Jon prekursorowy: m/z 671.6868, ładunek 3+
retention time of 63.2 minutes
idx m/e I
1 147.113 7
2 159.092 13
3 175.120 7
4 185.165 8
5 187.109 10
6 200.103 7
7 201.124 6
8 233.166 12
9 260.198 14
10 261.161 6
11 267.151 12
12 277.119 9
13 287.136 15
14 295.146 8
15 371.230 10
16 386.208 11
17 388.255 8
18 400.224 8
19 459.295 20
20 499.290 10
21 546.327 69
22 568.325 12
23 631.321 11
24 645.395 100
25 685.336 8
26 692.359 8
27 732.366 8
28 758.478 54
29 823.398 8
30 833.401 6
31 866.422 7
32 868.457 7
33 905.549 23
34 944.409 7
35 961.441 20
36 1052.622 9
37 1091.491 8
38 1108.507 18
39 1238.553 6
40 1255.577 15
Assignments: y1 = 147.113; int(VS) = 187.109; int(AQ) = 200.103; int(FI-CO) = 233.166; y2 = 260.198; int(FI) = 261.161; int(FF-CO) = 267.151; int(FE) = 277.119; int(SAQ) = 287.136; int(FF) = 295.146; y3-NH3 = 371.230; int(VSAQ) = 386.208; y3 = 388.255; y4 = 459.295; y5 = 546.327; y6 = 645.395; y7 = 758.478; y8 = 905.549; b9-NH3 = 944.409; b9 = 961.441; y9 = 1052.622; b10-NH3 = 1091.491; b10 = 1108.507; b11-NH3 = 1238.553; b11 = 1255.577
Candidate: AKNEQGGFEFFIVSAQIK (confident)
Mods: none
Molecular formula: C93H141N23O27
Theoretical neutral mass: 2012.0367 Da
Mass error: +0.9 ppm
Share of listed intensity explained: 79%
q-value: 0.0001
Precursor neutral mass: 2012.039 Da
Order not shown by the fragments: A1-E9

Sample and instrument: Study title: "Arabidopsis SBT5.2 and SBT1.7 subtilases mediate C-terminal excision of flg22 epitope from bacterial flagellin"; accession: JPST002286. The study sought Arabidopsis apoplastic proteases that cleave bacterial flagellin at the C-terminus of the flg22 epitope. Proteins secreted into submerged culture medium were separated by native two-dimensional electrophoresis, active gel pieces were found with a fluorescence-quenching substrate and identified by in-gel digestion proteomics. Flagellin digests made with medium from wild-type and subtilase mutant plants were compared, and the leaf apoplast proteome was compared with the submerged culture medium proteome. Experimental condition: organism: Arabidopsis thaliana; strain: Columbia; material: submerged culture medium; genotype: wild type; medium: B5 liquid medium with 1% sucrose; extract: Lys-C/trypsin digest. Protease for the digest: trypsin. Fragmentation by HCD; spectra measured on Q Exactive.